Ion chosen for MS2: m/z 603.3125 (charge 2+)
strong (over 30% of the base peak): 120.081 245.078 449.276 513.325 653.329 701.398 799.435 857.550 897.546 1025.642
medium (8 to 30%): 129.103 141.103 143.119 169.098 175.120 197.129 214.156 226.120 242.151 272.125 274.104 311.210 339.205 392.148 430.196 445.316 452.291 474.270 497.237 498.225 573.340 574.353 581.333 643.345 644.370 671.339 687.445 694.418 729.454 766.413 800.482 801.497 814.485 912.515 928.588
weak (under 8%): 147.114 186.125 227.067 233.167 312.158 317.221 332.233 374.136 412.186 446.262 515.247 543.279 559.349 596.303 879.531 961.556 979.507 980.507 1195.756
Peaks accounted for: 175.120 y1 +R | 474.270 y4 +ALN(deam) | 573.340 y5 +V | 644.370 y6 +A | 701.398 y7 +G | 814.485 y8 +L | 961.556 y9 +F | 245.078 b2 +ED | 392.148 b3 +F | 227.067 b2-H2O | 374.136 b3-H2O | 242.151 int. LGA | 120.081 imm F
First choice: EDFLGAVALN(deam)R (prob. 0.95)
PTMs: deamidation on N10
Elemental formula: C53H84N14O18
Theoretical neutral mass: 1204.6088 Da
Share of listed intensity explained: 25%
Bonds covered: 7 of 10
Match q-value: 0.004
Precursor neutral mass: 1204.610 Da
Order not fixed by the main ion series: E1-D2, A8-N10

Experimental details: The proteins were cleaved with trypsin. Which instrument and fragmentation? Orbitrap Exploris 480 and HCD.